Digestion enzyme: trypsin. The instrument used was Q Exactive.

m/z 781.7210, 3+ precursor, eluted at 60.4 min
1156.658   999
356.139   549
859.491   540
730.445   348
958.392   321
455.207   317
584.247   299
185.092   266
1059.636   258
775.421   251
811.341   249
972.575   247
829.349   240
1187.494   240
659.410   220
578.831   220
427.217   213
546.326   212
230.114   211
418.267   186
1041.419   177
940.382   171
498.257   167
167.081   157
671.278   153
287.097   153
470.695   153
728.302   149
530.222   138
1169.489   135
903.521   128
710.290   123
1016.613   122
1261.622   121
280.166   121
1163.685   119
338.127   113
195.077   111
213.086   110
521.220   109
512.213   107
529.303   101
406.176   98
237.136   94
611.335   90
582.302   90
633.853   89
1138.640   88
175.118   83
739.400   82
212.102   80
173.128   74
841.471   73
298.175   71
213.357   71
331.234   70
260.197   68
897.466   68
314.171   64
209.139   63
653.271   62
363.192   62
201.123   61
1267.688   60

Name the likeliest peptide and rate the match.
SMHVESGTETQPSIEAIQSAIK (secure, 99%)

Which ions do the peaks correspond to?
| m/z | ion |
|---|---|
| 260.197 | y2 +IK |
| 331.234 | y3 +A |
| 418.267 | y4 +S |
| 546.326 | y5 +Q |
| 659.410 | y6 +I |
| 730.445 | y7 +A |
| 859.491 | y8 +E |
| 972.575 | y9 +I |
| 1156.658 | y11 +PS |
| 578.831 | y11++ |
| 356.139 | b3 +SMH |
| 455.207 | b4 +V |
| 584.247 | b5 +E |
| 671.278 | b6 +S |
| 728.302 | b7 +G |
| 829.349 | b8 +T |
| 958.392 | b9 +E |
| 530.222 | b10++ +T |
| 1187.494 | b11 +Q |
| 201.123 | y4-NH3++ |
| 529.303 | y5-NH3 |
| 841.471 | y8-H2O |
| 1138.640 | y11-H2O |
| 1267.688 | y12-NH3 |
| 633.853 | y12-H2O++ |
| 338.127 | b3-H2O |
| 653.271 | b6-H2O |
| 710.290 | b7-H2O |
| 811.341 | b8-H2O |
| 406.176 | b8-H2O++ |
| 940.382 | b9-H2O |
| 470.695 | b9-H2O++ |
| 1041.419 | b10-H2O |
| 521.220 | b10-H2O++ |
| 1169.489 | b11-H2O |
| 167.081 | int(PS-H2O) |
| 185.092 | int(PS) |
| 209.139 | int(HV-CO) |
| 212.102 | int(TQ-H2O) |
| 230.114 | int(TQ) |
| 237.136 | int(HV) |
| 280.166 | int(PSI-H2O) |
| 298.175 | int(PSI) |
| 314.171 | int(IEA) |
| 427.217 | int(PSIE) |
| 498.257 | int(PSIEA) |
| 611.335 | int(PSIEAI) |

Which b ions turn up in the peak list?
b3, b4, b5, b6, b7, b8, b9, b10 and b11.

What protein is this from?
PPM-type phosphatase domain-containing protein (DPMN_093680, A0A9D4L4B5), residues 86 to 107.

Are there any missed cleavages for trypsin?
No, none.

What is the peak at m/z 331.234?
The ion y3 accounts for m/z 331.234: the last 3 residues (AIK), charge 1+.